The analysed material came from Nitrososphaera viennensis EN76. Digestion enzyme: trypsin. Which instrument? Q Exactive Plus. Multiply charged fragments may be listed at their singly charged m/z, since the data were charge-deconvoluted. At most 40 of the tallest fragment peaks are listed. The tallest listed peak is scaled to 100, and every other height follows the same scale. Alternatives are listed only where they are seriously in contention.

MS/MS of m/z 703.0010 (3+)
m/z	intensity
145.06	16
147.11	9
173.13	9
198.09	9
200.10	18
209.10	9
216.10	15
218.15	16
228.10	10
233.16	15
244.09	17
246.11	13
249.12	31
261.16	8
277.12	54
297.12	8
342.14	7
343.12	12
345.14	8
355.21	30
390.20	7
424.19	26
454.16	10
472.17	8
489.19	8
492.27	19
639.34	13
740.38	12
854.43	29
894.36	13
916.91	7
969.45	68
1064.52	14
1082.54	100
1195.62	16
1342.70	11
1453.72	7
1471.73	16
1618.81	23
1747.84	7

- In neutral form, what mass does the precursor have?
  Result 2105.981 Da; calc: (m/z − 1.00728) × 3.

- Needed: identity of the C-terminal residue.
  K (lysine).

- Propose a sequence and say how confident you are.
  1. SGTNEFEFILDNTFHHAK 99%

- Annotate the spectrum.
  y9 at 1082.54, y8 at 969.45, int. EF at 277.12, int. TF at 249.12, y3 at 355.21, y7 at 854.43, int. FEF at 424.19, y13 at 1618.81, y4 at 492.27, int. NE at 244.09, y12 at 1471.73, y2 at 218.15, y10 at 1195.62, b2 at 145.06, int. TN at 216.10, int. FI-CO at 233.16, y9-H2O at 1064.52, b3 at 246.11, b8-H2O at 894.36, y5 at 639.34, y6 at 740.38, b4-NH3 at 343.12, b3-H2O at 228.10, int. HA at 209.10, y1 at 147.11, int. TN-H2O at 198.09, int. TNE at 345.14, int. FI at 261.16, b5 at 489.19, b5-NH3 at 472.17, y14 at 1747.84, b4-H2O at 342.14, y12-H2O at 1453.72, int. EFI at 390.20

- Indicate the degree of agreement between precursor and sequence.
  +0.2 ppm, based on a calculated m/z of 703.0008.

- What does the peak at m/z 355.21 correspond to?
  mz=355.21; ion=y3; description=the last 3 residues (HAK), charge 1+

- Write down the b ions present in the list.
  b2, b3 and b5.

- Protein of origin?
  Biotin carboxyl carrier protein of putative acetyl-CoA/ propionyl-CoA carboxylase (accA, A0A060HPY2), residues 41 to 58.